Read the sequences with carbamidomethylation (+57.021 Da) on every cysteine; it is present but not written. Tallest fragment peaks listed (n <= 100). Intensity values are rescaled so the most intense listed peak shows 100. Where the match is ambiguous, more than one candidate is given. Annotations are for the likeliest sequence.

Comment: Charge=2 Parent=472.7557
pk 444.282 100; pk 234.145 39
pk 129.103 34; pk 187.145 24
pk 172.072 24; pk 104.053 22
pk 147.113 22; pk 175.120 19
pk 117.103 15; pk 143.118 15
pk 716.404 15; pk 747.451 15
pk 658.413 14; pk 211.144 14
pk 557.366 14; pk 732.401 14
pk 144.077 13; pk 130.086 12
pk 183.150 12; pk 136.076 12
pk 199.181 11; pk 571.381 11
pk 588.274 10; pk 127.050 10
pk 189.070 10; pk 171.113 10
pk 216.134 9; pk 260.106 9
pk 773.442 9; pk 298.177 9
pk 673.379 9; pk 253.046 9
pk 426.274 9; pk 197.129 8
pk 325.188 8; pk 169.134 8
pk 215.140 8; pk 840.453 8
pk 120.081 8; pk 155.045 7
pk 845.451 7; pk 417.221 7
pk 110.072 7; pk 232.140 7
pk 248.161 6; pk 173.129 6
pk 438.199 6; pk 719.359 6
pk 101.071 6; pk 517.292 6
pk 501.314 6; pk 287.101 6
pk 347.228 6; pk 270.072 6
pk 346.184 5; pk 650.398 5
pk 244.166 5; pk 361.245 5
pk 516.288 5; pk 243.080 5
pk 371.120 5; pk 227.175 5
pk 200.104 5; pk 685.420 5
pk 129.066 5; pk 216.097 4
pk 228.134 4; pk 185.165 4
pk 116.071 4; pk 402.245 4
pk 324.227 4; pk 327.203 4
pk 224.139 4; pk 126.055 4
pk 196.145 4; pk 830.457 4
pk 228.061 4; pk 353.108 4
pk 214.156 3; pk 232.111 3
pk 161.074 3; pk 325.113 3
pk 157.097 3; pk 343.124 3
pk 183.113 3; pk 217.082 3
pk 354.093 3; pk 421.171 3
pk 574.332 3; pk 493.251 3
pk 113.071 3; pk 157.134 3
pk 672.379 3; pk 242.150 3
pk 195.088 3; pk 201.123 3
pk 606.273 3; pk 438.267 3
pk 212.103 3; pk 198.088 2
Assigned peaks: 129.103 = y1-H2O; 130.086 = y1-NH3; 144.077 = a2; 147.113 = y1; 155.045 = b2-NH3; 172.072 = b2; 216.134 = y2-H2O; 234.145 = y2; 270.072 = b3-NH3; 287.101 = b3; 298.177 = internal-PLS; 324.227 = internal-LPL; 347.228 = y3; 371.120 = b4-NH3; 426.274 = y4-H2O; 444.282 = y4; 557.366 = y5; 658.413 = y6; 773.442 = y7; 830.457 = y8
Sequence: NGDTLPLSK, probability 0.99
Formula: C40H69N11O15
Theoretical neutral mass: 943.4975 Da
Matched intensity: 39%
Bonds covered: 8 of 8
Organism: Homo sapiens

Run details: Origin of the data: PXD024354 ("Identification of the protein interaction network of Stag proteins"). Sample origin: Homo sapiens. Recorded for this sample: strain: HCT116 RAD21-mAID-mClover OsTIR1; material: chromatin-bound protein immunoprecipitate. Enzyme used for proteolysis: trypsin. Acquired on Q Exactive. Fragment peaks have been charge-reduced to 1+ wherever their charge could be determined.